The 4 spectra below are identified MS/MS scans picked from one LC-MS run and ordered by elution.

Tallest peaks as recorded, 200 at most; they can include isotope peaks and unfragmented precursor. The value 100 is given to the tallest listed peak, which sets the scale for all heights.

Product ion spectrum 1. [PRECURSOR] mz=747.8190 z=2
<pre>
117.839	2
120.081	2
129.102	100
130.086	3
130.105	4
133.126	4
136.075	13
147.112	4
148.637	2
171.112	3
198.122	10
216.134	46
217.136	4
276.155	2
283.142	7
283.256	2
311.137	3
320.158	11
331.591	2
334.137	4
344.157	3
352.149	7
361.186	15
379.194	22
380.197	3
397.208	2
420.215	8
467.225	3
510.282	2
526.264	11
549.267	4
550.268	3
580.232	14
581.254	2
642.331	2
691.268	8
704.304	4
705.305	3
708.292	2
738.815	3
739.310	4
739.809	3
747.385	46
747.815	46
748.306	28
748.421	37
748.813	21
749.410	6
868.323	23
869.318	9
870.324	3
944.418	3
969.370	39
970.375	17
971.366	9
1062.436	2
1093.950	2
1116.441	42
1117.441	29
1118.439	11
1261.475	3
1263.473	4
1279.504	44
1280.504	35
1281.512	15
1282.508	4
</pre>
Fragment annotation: 147.112 -> y1, 276.155 -> y2, 580.232 -> y5, 708.292 -> y6, 868.323 -> y7, 969.370 -> y8, 1116.441 -> y9, 1279.504 -> y10, 704.304 -> y11++, 216.134 -> b2, 379.194 -> b3, 526.264 -> b4, 129.102 -> y1-H2O, 130.086 -> y1-NH3, 691.268 -> y6-NH3, 198.122 -> b2-H2O, 361.186 -> b3-H2O, 738.815 -> parent-H2O++, 739.310 -> parent-NH3++, 747.815 -> parent++, 283.142 -> YF-CO internal, 311.137 -> YF internal, 120.081 -> imm F, 136.075 -> imm Y, 130.105 -> y1-H2O isotope, 217.136 -> b2 isotope, 380.197 -> b3 isotope, 739.809 -> parent-NH3++ isotope, 970.375 -> y8 isotope, 1117.441 -> y9 isotope, 1118.439 -> y9 2nd isotope, 1280.504 -> y10 isotope, 1281.512 -> y10 2nd isotope, 1282.508 -> y10 3rd isotope
Leading candidate: SKYFTC[Carbamidomethyl]QC[Carbamidomethyl]GSEK (prob. 99%)
Precursor mass error: -3.0 ppm; Measured neutral mass: 1493.623 Da

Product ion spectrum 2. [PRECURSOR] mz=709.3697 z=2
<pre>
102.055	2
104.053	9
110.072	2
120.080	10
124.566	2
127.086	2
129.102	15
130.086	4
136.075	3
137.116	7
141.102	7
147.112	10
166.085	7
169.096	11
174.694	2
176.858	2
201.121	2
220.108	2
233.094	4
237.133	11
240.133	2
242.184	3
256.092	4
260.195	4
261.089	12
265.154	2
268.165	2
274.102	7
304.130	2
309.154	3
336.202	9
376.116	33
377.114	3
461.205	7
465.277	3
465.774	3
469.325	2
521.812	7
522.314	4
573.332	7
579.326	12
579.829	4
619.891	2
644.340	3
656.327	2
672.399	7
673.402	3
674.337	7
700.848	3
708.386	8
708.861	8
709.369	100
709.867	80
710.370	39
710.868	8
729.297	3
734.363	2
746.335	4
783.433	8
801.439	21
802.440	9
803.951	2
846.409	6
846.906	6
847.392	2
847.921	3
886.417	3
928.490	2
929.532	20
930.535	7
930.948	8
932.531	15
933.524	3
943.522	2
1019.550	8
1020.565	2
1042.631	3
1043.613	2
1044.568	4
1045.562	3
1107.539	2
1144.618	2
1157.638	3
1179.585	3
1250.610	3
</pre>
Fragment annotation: 147.112 -> y1, 260.195 -> y2, 573.332 -> y5, 672.399 -> y6, 801.439 -> y7, 929.532 -> y8, 465.277 -> y8++, 1042.631 -> y9, 521.812 -> y9++, 1157.638 -> y10, 579.326 -> y10++, 261.089 -> b2, 376.116 -> b3, 746.335 -> b6, 129.102 -> y1-H2O, 130.086 -> y1-NH3, 242.184 -> y2-H2O, 783.433 -> y7-H2O, 233.094 -> a2, 700.848 -> parent-NH3++, 709.369 -> parent++, 102.055 -> imm E, 104.053 -> imm M, 465.774 -> y8++ isotope, 522.314 -> y9++ isotope, 579.829 -> y10++ isotope, 673.402 -> y6 isotope, 709.867 -> parent++ isotope, 710.370 -> parent++ 2nd isotope, 710.868 -> parent++ 3rd isotope, 802.440 -> y7 isotope, 930.535 -> y8 isotope
Leading candidate: MEDIKEVNQALK (prob. 99%)
Precursor mass error: -2.4 ppm; Measured neutral mass: 1416.725 Da

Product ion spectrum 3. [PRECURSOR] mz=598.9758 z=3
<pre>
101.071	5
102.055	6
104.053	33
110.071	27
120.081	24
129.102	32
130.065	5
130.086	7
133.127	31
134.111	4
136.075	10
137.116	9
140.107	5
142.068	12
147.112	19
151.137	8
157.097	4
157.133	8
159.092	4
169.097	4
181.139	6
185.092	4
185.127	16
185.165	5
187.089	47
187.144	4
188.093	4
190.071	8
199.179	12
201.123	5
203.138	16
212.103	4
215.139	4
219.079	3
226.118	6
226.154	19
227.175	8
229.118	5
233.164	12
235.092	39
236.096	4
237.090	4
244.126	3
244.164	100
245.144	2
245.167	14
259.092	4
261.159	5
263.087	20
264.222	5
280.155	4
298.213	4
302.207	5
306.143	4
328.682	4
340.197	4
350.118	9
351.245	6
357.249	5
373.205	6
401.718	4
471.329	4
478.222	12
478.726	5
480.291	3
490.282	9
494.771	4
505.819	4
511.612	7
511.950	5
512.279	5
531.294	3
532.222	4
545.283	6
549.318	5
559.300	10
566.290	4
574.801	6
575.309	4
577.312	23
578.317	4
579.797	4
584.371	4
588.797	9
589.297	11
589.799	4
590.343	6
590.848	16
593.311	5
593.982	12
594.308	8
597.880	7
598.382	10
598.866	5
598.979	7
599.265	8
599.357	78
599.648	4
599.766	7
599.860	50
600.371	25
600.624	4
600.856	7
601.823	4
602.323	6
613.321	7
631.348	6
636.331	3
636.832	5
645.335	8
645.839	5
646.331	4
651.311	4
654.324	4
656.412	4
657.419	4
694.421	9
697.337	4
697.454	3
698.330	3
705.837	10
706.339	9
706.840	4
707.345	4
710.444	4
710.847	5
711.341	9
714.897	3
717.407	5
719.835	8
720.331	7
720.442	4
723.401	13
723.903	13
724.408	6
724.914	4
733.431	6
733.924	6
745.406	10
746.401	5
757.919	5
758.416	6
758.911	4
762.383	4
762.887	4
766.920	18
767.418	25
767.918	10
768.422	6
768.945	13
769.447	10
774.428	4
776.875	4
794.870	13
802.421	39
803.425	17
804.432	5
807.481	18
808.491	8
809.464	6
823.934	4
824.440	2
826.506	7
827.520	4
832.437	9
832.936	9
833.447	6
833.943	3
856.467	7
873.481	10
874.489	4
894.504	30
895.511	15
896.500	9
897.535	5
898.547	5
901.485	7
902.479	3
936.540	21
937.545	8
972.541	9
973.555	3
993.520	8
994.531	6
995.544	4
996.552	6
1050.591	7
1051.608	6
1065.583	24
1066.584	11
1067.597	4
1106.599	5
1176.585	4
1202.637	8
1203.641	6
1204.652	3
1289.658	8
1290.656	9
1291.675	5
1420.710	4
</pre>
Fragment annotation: 147.112 -> y1, 244.164 -> y2, 357.249 -> y3, 856.467 -> y7, 993.520 -> y8, 1106.599 -> y9, 723.401 -> y12++, 766.920 -> y13++, 511.612 -> y13+++, 832.437 -> y14++, 263.087 -> b2, 350.118 -> b3, 651.311 -> b11++, 719.835 -> b12++, 129.102 -> y1-H2O, 130.086 -> y1-NH3, 226.154 -> y2-H2O, 757.919 -> y13-H2O++, 235.092 -> a2, 340.197 -> PNK internal, 480.291 -> KLHT internal, 104.053 -> imm M, 110.071 -> imm H, 120.081 -> imm F, 236.096 -> a2 isotope, 245.167 -> y2 isotope, 511.950 -> y13+++ isotope, 720.331 -> b12++ isotope, 723.903 -> y12++ isotope, 724.408 -> y12++ 2nd isotope, 724.914 -> y12++ 3rd isotope, 758.416 -> y13-H2O++ isotope, 758.911 -> y13-H2O++ 2nd isotope, 767.418 -> y13++ isotope, 767.918 -> y13++ 2nd isotope, 768.422 -> y13++ 3rd isotope, 832.936 -> y14++ isotope, 994.531 -> y8 isotope
Leading candidate: MMSPNKLHTNFHIPK (prob. 99%)
Precursor mass error: -0.7 ppm; Measured neutral mass: 1793.906 Da

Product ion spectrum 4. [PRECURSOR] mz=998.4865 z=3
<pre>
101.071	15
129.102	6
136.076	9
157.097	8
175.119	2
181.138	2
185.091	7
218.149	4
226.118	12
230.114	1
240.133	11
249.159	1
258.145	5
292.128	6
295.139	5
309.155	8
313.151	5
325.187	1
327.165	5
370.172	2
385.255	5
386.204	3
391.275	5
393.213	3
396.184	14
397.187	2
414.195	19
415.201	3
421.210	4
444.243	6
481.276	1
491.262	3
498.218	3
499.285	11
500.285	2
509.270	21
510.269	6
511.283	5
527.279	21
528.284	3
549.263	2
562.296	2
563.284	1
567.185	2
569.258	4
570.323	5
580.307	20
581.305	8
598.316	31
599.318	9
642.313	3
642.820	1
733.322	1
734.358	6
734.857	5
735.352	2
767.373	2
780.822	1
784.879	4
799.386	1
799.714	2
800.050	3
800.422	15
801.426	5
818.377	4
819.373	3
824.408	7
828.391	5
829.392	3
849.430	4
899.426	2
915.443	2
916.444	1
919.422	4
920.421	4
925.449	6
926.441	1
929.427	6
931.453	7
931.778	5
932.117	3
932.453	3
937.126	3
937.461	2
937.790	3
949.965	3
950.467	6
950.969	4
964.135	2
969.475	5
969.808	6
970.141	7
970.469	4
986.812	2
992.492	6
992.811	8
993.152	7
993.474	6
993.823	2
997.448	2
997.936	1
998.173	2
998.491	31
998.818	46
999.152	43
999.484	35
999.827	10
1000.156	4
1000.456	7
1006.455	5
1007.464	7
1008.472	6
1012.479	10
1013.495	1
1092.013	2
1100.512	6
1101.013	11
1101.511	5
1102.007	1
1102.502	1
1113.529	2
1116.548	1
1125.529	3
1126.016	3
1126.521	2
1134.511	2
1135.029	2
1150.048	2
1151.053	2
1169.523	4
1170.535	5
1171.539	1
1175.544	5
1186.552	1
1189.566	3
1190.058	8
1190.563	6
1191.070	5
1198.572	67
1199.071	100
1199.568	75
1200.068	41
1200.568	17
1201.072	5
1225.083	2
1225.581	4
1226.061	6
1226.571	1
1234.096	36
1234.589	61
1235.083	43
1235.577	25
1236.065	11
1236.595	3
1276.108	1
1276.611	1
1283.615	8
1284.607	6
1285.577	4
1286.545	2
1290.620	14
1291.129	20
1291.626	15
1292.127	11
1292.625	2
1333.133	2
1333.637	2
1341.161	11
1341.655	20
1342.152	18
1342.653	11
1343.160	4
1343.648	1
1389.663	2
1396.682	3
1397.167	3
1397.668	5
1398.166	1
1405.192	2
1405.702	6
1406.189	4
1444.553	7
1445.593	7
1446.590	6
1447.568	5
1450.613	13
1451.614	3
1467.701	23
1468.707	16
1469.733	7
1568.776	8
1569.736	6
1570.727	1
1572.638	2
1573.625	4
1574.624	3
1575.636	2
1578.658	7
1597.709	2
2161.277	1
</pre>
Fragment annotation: 218.149 -> y2, 444.243 -> y4, 800.422 -> y7, 915.443 -> y8, 1186.552 -> y11, 1283.615 -> y12, 642.313 -> y12++, 1467.701 -> y14, 734.358 -> y14++, 1568.776 -> y15, 784.879 -> y15++, 949.965 -> y18++, 1007.464 -> y19++, 1100.512 -> y21++, 1150.048 -> y22++, 1198.572 -> y23++, 1234.096 -> y24++, 1290.620 -> y25++, 1341.161 -> y26++, 1405.192 -> y27++, 937.126 -> y27+++, 969.475 -> y28+++, 185.091 -> b2, 313.151 -> b3, 414.195 -> b4, 527.279 -> b5, 598.316 -> b6, 129.102 -> y1-H2O, 549.263 -> y10-H2O++, 1169.523 -> y11-NH3, 1092.013 -> y21-NH3++, 1189.566 -> y23-H2O++, 1190.058 -> y23-NH3++, 1225.083 -> y24-H2O++, 1225.581 -> y24-NH3++, 1396.682 -> y27-NH3++, 295.139 -> b3-H2O, 396.184 -> b4-H2O, 509.270 -> b5-H2O, 580.307 -> b6-H2O, 931.453 -> b19-NH3++, 157.097 -> a2, 386.204 -> a4, 499.285 -> a5, 570.323 -> a6, 992.492 -> parent-H2O+++, 992.811 -> parent-NH3+++, 998.491 -> parent+++, 226.118 -> PQ internal, 230.114 -> QT internal, 240.133 -> PAA internal, 309.155 -> PQT-H2O internal, 325.187 -> APVG internal, 327.165 -> PQT internal, 498.218 -> PVGED internal, 511.283 -> PQTLA internal, 569.258 -> PVGEDA internal, 101.071 -> imm Q, 397.187 -> b4-H2O isotope, 415.201 -> b4 isotope, 500.285 -> a5 isotope, 510.269 -> b5-H2O isotope, 528.284 -> b5 isotope, 581.305 -> b6-H2O isotope, 599.318 -> b6 isotope, 642.820 -> y12++ isotope, 734.857 -> y14++ isotope, 735.352 -> y14++ 2nd isotope, 801.426 -> y7 isotope, 916.444 -> y8 isotope, 937.461 -> y27+++ isotope, 937.790 -> y27+++ 2nd isotope, 950.467 -> y18++ isotope, 950.969 -> y18++ 2nd isotope, 969.808 -> y28+++ isotope, 970.141 -> y28+++ 2nd isotope, 970.469 -> y28+++ 3rd isotope, 993.152 -> parent-NH3+++ isotope, 998.818 -> parent+++ isotope, 999.152 -> parent+++ 2nd isotope, 999.484 -> parent+++ 3rd isotope, 1101.013 -> y21++ isotope, 1101.511 -> y21++ 2nd isotope, 1102.007 -> y21++ 3rd isotope, 1170.535 -> y11-NH3 isotope, 1171.539 -> y11-NH3 2nd isotope, 1190.563 -> y23-NH3++ isotope, 1191.070 -> y23-NH3++ 2nd isotope, 1199.071 -> y23++ isotope, 1199.568 -> y23++ 2nd isotope, 1200.068 -> y23++ 3rd isotope, 1234.589 -> y24++ isotope, 1235.083 -> y24++ 2nd isotope, 1235.577 -> y24++ 3rd isotope, 1291.129 -> y25++ isotope, 1291.626 -> y25++ 2nd isotope, 1292.127 -> y25++ 3rd isotope, 1341.655 -> y26++ isotope, 1342.152 -> y26++ 2nd isotope, 1342.653 -> y26++ 3rd isotope, 1405.702 -> y27++ isotope, 1468.707 -> y14 isotope
Leading candidate: SPQTLAPVGEDAMKTPSPAAEDAREPEAK (prob. 99%)
Precursor mass error: -2.4 ppm; Measured neutral mass: 2992.438 Da
Looks chimeric with: GSLYQC[Carbamidomethyl]DYSTGSC[Carbamidomethyl]EPIR (2+), giving 175.119 -> y1, 258.145 -> b3, 385.255 -> y3, 421.210 -> b4, 818.377 -> y7, 919.422 -> y8, 1006.455 -> y9, 1572.638 -> y13

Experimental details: The sample was prepared from Homo sapiens. Proteins were proteolysed with trypsin. Dissociation method: HCD.